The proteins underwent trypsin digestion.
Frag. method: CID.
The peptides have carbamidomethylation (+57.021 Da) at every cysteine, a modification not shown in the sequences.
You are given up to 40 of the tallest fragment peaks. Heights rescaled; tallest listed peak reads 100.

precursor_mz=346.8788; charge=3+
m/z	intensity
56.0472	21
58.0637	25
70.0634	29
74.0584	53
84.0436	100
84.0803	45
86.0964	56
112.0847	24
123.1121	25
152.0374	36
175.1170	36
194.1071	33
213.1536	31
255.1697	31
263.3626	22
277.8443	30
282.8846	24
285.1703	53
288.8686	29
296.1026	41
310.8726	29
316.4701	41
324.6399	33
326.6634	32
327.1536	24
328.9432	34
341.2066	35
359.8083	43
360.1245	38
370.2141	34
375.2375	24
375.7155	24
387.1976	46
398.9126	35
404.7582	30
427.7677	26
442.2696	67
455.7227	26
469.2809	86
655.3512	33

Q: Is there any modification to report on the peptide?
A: No modifications to list.

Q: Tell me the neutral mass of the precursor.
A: Taking the proton mass 1.00728 off the m/z and then multiplying by 3 gives 1037.615 Da.

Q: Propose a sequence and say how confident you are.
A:
- TERPLGLPR (probable, 90%)

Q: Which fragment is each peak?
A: immonium P (70.0634); a(1) (74.0584); immonium E-H2O (84.0436); immonium L/I (86.0964); immonium R-NH3 (112.0847); y(1) (175.1170); b(7)-NH3++ (375.7155); b(3) (387.1976); y(7)++ (404.7582); y(4) (442.2696); y(8)++ (469.2809)

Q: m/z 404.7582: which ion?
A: The ion at m/z 404.7582 is y(7)++, corresponding to the last 7 residues (RPLGLPR), charge 2+.